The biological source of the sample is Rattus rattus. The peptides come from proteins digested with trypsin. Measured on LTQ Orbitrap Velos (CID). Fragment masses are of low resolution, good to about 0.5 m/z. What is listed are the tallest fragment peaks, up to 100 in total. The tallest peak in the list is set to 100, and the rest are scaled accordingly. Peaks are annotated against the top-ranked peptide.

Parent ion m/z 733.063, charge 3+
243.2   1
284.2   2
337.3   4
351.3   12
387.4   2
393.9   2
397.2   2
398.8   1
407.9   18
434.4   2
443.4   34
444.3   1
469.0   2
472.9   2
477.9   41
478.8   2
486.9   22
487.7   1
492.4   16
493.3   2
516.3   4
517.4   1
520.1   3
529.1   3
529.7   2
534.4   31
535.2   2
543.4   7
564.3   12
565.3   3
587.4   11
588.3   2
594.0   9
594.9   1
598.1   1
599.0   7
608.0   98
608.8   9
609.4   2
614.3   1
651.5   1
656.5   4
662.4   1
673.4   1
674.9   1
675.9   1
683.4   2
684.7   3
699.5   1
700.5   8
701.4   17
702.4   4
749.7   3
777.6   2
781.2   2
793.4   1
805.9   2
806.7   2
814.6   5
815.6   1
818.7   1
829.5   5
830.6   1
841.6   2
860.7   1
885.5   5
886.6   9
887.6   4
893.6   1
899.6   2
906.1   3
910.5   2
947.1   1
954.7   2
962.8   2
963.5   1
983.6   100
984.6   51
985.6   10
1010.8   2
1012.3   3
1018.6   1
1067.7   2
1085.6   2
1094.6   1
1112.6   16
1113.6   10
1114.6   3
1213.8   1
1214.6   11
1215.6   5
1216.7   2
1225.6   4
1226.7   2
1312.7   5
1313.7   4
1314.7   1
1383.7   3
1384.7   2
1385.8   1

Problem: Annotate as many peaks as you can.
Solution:
b4++: 351.3
b5++: 407.9
b6++: 443.4
b7-H2O++: 477.9
b7++: 486.9
y9++: 492.4
y4: 516.3
y4 iso1: 517.4
b8-H2O++: 534.4
b8++: 543.4
b3: 564.3
b3 iso1: 565.3
y5: 587.4
y5 iso1: 588.3
b9++: 608.0
b10++: 656.5
y6: 700.5
b4: 701.4
b4 iso1: 702.4
b12++: 749.7
b5: 814.6
b5 iso1: 815.6
y7: 829.5
y7 iso1: 830.6
b14++: 841.6
b6: 885.5
y8: 886.6
y8 iso1: 887.6
b15++: 906.1
y9: 983.6
y9 iso1: 984.6
b17++: 1012.3
y10: 1112.6
y10 iso1: 1113.6
b9: 1214.6
b9 iso1: 1215.6
y11: 1225.6
y11 iso1: 1226.7
y12: 1312.7
y12 iso1: 1313.7
y13: 1383.7
y13 iso1: 1384.7

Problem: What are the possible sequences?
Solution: (itraq8)-GSDHLASLEPGELAELVR (0.99)

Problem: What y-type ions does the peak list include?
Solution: y4, y5, y6, y7, y8, y9, y10, y11, y12 and y13.

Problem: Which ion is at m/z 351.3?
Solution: The peak at m/z 351.3 is the ion b4++, which here means the first 4 residues (GSDH), charge 2+.

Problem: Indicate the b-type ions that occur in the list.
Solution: b3, b4, b5, b6, b7, b8, b9, b10, b12, b14, b15 and b17.

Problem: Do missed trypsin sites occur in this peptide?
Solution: No missed sites.